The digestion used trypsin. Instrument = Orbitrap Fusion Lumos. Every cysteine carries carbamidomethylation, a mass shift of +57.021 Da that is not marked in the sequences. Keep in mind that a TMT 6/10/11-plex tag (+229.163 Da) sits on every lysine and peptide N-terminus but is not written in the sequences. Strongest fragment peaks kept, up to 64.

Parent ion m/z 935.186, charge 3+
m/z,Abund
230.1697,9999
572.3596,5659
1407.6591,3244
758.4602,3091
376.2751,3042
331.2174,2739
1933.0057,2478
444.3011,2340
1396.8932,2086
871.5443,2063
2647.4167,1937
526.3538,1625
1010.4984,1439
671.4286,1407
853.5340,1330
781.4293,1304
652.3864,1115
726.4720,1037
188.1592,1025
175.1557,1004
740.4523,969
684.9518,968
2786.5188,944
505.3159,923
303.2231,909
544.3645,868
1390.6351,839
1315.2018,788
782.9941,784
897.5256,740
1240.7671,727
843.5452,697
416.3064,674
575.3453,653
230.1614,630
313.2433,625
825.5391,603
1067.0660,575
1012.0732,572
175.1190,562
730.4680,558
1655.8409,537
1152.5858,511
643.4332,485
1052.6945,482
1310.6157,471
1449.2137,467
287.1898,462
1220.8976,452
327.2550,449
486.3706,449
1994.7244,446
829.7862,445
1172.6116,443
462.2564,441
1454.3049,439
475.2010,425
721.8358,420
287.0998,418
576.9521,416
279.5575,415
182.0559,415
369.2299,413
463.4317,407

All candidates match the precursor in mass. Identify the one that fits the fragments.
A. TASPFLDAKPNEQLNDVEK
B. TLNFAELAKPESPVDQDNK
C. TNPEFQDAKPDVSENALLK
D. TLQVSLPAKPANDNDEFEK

Answer: D (TLQVSLPAKPANDNDEFEK).

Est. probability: 0.99
Identified fragments:
mz,ion
230.17,intact tag
303.22,a1
331.22,b1
376.28,y1
416.31,a2
444.30,b2
505.32,y2
526.35,int(PAK)
544.36,a3
572.36,b3
643.43,a4
652.39,y3
671.43,b4
730.47,a5
740.45,b5-H2O
758.46,b5
781.43,y4
782.99,b11++
843.55,a6
853.53,b6-H2O
871.54,b6
897.53,b13++
1010.50,y6
1012.07,b15++
1067.07,y15++
1310.62,y9
1390.64,y10-NH3
1396.89,b9
1407.66,y10
1933.01,y13